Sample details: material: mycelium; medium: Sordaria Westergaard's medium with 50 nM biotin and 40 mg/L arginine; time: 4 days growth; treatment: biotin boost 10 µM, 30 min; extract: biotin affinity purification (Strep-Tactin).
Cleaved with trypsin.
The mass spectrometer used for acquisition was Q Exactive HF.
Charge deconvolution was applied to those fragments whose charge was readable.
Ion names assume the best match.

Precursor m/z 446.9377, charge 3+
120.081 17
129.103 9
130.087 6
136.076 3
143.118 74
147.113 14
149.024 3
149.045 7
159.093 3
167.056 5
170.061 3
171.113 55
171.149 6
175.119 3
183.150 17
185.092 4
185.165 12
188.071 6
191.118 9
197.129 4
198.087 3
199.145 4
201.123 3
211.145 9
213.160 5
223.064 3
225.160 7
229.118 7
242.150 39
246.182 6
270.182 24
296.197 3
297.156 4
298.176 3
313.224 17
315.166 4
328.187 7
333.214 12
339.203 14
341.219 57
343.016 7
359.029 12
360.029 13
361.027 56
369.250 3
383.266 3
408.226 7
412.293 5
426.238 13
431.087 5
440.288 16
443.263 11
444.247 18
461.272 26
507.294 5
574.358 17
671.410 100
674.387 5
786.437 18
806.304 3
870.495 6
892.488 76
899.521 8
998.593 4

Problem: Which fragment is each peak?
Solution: 147.11 y1 +K, 246.18 y2 +V, 333.21 y3 +S, 461.27 y4 +Q, 574.36 y5 +I, 671.41 y6 +P, 786.44 y7 +D, 899.52 y8 +I, 998.59 y9 +V, 171.11 b2 +AV, 242.15 b3 +A, 341.22 b4 +V, 440.29 b5 +V, 129.10 y1-H2O, 130.09 y1-NH3, 443.26 y4-H2O, 444.25 y4-NH3, 143.12 a2, 313.22 a4, 412.29 a5, 171.15 VV-CO internal, 183.15 PI-CO internal, 185.17 VI-CO internal, 199.15 VV internal, 201.12 ID-CO internal, 211.15 PI internal, 213.16 VI internal, 229.12 ID internal, 270.18 VAV internal, 297.16 QSV-H2O internal, 315.17 QSV internal, 328.19 VID internal, 339.20 PIQ internal, 369.25 VAVV internal, 383.27 AVVI internal, 426.24 PIQS internal

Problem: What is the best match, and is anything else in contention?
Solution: AVAVVIDPIQSVK
ID confidence: 0.99

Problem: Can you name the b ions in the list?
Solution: b2, b3, b4 and b5.